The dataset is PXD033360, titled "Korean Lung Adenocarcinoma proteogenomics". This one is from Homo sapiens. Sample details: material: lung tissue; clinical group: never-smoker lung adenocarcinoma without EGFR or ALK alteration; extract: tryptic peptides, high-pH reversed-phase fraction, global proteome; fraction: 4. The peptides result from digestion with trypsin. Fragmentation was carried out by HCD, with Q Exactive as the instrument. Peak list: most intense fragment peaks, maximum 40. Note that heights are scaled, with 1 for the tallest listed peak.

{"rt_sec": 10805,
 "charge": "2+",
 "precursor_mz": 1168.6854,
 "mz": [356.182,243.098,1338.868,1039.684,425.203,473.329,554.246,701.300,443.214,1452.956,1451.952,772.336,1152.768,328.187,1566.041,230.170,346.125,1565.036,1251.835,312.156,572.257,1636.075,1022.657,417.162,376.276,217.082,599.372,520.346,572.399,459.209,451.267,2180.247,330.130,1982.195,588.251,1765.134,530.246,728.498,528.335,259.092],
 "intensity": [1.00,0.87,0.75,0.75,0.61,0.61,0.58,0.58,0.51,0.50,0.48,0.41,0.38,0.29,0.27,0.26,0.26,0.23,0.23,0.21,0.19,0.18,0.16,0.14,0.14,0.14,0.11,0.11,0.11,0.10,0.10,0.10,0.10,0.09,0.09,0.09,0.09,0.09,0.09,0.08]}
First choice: (ac)-AELSEEALLSVLPTIRVPK(tmt)
Probability correct: 99%
PTMs: acetylation on the N-terminus and a TMT 6/10/11-plex tag on K19
Chemical formula: C103[13C]4H183N24[15N]O32
Monoisotopic mass: 2335.3566 Da
Mass error: -0.1 ppm
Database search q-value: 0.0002
Source protein: Ubiquitin carboxyl-terminal hydrolase 5 (USP5, P45974)
Position in protein: 2-20
Residues the ladder does not order: A1-E2, P13-I15
Ions assigned:
376.28 → y1
473.33 → y2
572.40 → y3
728.50 → y4
1039.68 → y7
1152.77 → y8
1251.84 → y9
1338.87 → y10
1451.95 → y11
1565.04 → y12
1636.08 → y13
243.10 → b2
356.18 → b3
443.21 → b4
572.26 → b5
701.30 → b6
772.34 → b7
1022.66 → y7-NH3
425.20 → b4-H2O
554.25 → b5-H2O
328.19 → a3
217.08 → SE internal
259.09 → EE internal
330.13 → EEA internal
346.13 → SEE internal
417.16 → SEEA internal
459.21 → ELSE internal
230.17 → tag ion
1452.96 → y11 13C
1566.04 → y12 13C